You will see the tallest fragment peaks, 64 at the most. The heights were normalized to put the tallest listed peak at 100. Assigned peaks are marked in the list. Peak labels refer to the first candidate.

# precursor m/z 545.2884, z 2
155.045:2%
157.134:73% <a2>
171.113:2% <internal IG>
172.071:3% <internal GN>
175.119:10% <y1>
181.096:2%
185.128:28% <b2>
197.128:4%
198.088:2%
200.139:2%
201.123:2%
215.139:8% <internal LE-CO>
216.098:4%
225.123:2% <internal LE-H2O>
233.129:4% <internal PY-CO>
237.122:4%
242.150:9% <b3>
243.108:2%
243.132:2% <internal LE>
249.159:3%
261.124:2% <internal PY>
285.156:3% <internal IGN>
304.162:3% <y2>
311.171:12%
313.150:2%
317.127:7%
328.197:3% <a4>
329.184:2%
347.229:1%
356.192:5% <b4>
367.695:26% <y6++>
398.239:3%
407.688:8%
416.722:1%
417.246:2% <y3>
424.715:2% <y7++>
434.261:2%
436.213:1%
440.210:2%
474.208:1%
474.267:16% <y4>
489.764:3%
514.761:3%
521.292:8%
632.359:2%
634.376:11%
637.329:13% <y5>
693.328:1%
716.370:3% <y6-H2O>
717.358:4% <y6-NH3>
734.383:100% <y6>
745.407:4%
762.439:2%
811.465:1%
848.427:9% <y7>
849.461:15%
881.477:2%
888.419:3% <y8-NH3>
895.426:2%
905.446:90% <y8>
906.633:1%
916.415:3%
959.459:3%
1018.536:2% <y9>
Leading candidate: AIGNPYGLER [99%]
PTMs: none; Molecular formula: C48H76N14O15; Calculated mass: 1088.5615 Da; Precursor error: +0.7 ppm; Intensity explained: 77%; Bond coverage: 9 of 9; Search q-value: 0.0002; From protein: Periplasmic serine protease (htrA, O67436); Residues whose order the peaks leave open: none

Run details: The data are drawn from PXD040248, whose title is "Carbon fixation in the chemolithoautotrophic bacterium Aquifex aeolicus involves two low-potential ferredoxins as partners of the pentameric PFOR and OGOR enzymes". The sample comes from Aquifex aeolicus. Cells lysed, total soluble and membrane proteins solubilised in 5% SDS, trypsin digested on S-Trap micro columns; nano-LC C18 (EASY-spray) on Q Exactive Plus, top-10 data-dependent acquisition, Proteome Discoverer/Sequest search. The peptides result from digestion with trypsin. Fragmentation method: HCD.